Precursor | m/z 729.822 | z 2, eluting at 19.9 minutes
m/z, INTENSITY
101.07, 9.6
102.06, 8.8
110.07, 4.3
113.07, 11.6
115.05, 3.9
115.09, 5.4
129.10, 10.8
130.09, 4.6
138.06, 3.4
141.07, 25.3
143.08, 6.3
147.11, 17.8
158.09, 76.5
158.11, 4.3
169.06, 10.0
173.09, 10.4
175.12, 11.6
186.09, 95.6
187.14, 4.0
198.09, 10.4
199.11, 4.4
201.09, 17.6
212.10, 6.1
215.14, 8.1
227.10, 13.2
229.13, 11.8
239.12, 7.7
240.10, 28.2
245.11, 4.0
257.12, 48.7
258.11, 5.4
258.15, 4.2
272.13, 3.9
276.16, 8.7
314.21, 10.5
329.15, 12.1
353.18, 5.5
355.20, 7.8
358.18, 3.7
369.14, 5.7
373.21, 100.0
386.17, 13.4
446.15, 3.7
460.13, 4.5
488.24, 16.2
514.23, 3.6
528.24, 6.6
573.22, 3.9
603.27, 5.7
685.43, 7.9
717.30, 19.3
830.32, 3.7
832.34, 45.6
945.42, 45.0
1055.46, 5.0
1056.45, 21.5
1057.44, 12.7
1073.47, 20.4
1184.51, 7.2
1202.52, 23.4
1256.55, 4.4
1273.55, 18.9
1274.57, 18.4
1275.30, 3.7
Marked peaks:
m/z 101.07: imm(Q)
m/z 102.06: imm(E)
m/z 115.09: int(AA-CO)
m/z 129.10: y1-H2O
m/z 130.09: y1-NH3
m/z 143.08: int(AA)
m/z 147.11: y1
m/z 158.09: a2
m/z 169.06: b2-NH3
m/z 173.09: int(AE-CO)
m/z 186.09: b2
m/z 199.11: int(PE-CO)
m/z 201.09: int(AE)
m/z 227.10: int(PE)
m/z 229.13: a3
m/z 239.12: b3-H2O
m/z 240.10: b3-NH3
m/z 257.12: b3
m/z 258.11: int(EQ)
m/z 258.15: y2-H2O
m/z 272.13: int(AAE)
m/z 276.16: y2
m/z 329.15: int(AEQ)
m/z 355.20: y3-H2O
m/z 358.18: a4
m/z 369.14: b4-NH3
m/z 373.21: y3
m/z 386.17: b4
m/z 460.13: int(DNDD)
m/z 488.24: y4
m/z 514.23: b5
m/z 528.24: y9-H2O++
m/z 603.27: y5
m/z 717.30: y6
m/z 832.34: y7
m/z 945.42: y8
m/z 1055.46: y9-H2O
m/z 1056.45: y9-NH3
m/z 1073.47: y9
m/z 1184.51: y10-H2O
m/z 1202.52: y10
m/z 1256.55: y11-NH3
m/z 1273.55: y11
Possible sequences:
1) NAAEQLDNDDPEK (99%)
Chemical formula: C58H91N17O27; Monoisotopic mass: 1457.6270 Da; Explained intensity: 83%; Bonds covered: 11 of 12; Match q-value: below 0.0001

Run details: The sample was digested using trypsin. MS/MS fragmentation: HCD.